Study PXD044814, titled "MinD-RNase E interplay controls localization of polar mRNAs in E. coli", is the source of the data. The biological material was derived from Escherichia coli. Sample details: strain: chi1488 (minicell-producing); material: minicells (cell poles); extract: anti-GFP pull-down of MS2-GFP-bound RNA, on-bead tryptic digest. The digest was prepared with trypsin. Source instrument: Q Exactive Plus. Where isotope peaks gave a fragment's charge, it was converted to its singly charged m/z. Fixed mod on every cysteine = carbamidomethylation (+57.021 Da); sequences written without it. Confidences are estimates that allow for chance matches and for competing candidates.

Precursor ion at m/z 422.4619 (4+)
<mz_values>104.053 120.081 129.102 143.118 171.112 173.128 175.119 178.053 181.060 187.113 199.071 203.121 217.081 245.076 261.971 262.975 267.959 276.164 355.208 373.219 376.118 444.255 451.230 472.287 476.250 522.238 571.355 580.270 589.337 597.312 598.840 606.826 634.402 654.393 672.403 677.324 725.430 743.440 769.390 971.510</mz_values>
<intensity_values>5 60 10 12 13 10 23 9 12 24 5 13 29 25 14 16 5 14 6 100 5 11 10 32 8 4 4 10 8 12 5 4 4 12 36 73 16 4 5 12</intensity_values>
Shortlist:
* DEMVGHKLGEFAPTR (very strong)
Elemental formula: C73H115N21O23S
Matched intensity: 49%
Bond coverage: 7 of 14
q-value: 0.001
Observed mass: 1685.818 Da
Residues the ladder does not order: D1-E2, G5-F11
Peak identities:
104.053: imm. M
120.081: imm. F
143.118: internal LG-28
171.112: internal LG
175.119: y1
187.113: y3^2
217.081: a2
245.076: b2
276.164: y2
355.208: y3-18
373.219: y3
376.118: b3
444.255: y4
606.826: y11^2